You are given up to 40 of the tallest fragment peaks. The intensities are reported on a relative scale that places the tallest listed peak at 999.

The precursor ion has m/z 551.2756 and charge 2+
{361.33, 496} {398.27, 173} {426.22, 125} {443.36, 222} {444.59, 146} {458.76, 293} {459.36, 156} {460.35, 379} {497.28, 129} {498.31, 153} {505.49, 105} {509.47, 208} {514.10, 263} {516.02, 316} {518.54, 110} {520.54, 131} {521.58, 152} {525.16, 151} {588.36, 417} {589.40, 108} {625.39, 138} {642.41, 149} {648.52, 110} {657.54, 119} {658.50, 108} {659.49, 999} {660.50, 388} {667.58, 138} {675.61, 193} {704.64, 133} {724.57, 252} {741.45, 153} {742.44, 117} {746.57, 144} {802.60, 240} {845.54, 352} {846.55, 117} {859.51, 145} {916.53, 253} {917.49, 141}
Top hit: ANAE[Carbamidomethyl]AQVWR
Confidence: 90%
Close rivals: none close
Modified residues: carbamidomethylation on E4
Formula: C47H72N16O15
Theoretical neutral mass: 1100.5363 Da
Intensity explained: 57%
Cleavages seen: 7 of 8
Residues whose order the peaks leave open: W8-R9
Ion assignments:
y2	361.33
b4-17	426.22
b4 or y3-17	443.36
y3	460.35
b5-17	497.28
y8^2	516.02
y4	588.36
y4 M+1	589.40
b6-17	625.39
b6	642.41
y5	659.49
y5 M+1	660.50
b7	741.45
y6	845.54
y6 M+1	846.55
y7	916.53
y7 M+1	917.49

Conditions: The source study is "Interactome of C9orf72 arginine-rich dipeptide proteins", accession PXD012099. The sample was sourced from Drosophila melanogaster. Tandem affinity purification (protein G/streptavidin GSTAP tag, TEV cleavage) of dipeptide proteins from fly heads; trypsin digestion; C8 tip cleanup; nanoLC C18 90 min gradient; LTQ Orbitrap Velos top-15 DDA with CID; Mascot search. Recorded for this sample: material: brain (adult neurons); genotype: elavGS-driven polyPR (90-100 repeats) with GSTAP tag; treatment: bait: polyPR; extract: tandem affinity purification (GSTAP). The digest was prepared with trypsin. Instrument: LTQ Orbitrap Velos (fragmentation by CID). Fragments were measured at unit resolution, so match them within 0.5 m/z.